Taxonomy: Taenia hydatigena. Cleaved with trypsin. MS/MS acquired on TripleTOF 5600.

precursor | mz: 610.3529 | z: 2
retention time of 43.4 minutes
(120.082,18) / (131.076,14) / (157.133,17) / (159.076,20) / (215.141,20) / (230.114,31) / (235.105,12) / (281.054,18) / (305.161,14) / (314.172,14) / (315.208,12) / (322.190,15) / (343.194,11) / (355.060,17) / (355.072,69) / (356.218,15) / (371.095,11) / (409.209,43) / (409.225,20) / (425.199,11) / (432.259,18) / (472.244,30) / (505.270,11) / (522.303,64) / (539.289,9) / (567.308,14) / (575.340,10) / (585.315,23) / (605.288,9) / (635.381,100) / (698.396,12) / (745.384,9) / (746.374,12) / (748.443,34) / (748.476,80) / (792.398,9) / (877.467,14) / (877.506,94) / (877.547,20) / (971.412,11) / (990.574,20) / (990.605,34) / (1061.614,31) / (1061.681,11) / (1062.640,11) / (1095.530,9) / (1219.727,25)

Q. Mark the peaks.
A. [(322.190, "y2"), (409.225, "y3"), (522.303, "y4"), (635.381, "y5"), (748.476, "y6"), (877.506, "y7"), (990.605, "y8"), (159.076, "b2"), (230.114, "b3"), (343.194, "b4"), (472.244, "b5"), (585.315, "b6"), (698.396, "b7"), (305.161, "y2-NH3"), (505.270, "y4-NH3"), (567.308, "b6-H2O"), (314.172, "internal ALE"), (356.218, "internal LEI"), (120.082, "immonium F")]

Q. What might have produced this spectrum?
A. SAALEIILSFR (confidence 99%)

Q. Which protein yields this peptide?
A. Delta-aminolevulinic acid dehydratase (TcWFU_003014, A0ABR4QD19, Taenia crassiceps), residues 649 to 659.

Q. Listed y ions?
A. y2, y3, y4, y5, y6, y7 and y8.